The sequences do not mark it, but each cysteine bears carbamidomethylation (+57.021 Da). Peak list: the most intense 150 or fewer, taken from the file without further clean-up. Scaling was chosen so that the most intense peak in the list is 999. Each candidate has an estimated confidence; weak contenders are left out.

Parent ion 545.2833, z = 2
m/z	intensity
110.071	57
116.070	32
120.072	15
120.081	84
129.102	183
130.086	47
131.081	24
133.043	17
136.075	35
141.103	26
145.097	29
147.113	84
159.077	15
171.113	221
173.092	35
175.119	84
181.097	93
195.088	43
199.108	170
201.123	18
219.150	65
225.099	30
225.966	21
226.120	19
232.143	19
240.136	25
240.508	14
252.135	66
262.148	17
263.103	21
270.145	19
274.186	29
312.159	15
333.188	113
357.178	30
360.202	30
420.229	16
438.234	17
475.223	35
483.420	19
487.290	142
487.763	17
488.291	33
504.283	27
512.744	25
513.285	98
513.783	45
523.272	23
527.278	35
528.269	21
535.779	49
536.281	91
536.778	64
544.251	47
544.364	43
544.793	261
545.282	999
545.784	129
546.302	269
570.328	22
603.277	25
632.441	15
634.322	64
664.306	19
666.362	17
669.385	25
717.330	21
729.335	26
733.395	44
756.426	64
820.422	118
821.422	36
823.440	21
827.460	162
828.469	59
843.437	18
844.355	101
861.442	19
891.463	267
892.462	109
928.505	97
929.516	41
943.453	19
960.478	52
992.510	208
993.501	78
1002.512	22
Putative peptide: PTASVM(ox)PSGVK (confidence 0.99)
Mods: oxidation on M6 | Formula: C46H80N12O16S | Calculated mass: 1088.5536 Da | Intensity explained: 65% | Bonds covered: 7 of 10 | Precursor neutral mass: 1088.552 Da
What each peak is: 129.102 y1-H2O, 130.086 y1-NH3, 131.081 AS-CO internal, 145.097 TA-CO internal, 147.113 y1, 159.077 AS internal, 171.113 a2, 173.092 TA internal, 181.097 b2-H2O, 199.108 b2, 252.135 b3-H2O, 270.145 b3, 357.178 b4, 438.234 b5-H2O, 487.290 y5, 488.291 y5 M+1, 513.285 precursor-CH4SO++, 513.783 precursor-CH4SO++ M+1, 536.281 precursor-H2O++, 536.778 precursor-H2O++ M+1, 545.282 precursor++, 545.784 precursor++ M+1, 570.328 y6-CH4SO, 603.277 b6, 634.322 y6, 733.395 y7, 756.426 y8-CH4SO, 820.422 y8, 821.422 y8 M+1, 827.460 y9-CH4SO, 828.469 y9-CH4SO M+1, 891.463 y9, 892.462 y9 M+1, 928.505 y10-CH4SO, 929.516 y10-CH4SO M+1, 943.453 b10, 992.510 y10

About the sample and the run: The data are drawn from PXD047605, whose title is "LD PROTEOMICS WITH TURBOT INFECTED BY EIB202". The biological material was derived from Scophthalmus maximus. Recorded for this sample: material: liver lipid droplets; time: 48 hours post-injection; treatment: PBS injection (control). Digested with trypsin. These are HCD spectra acquired on Q Exactive HF.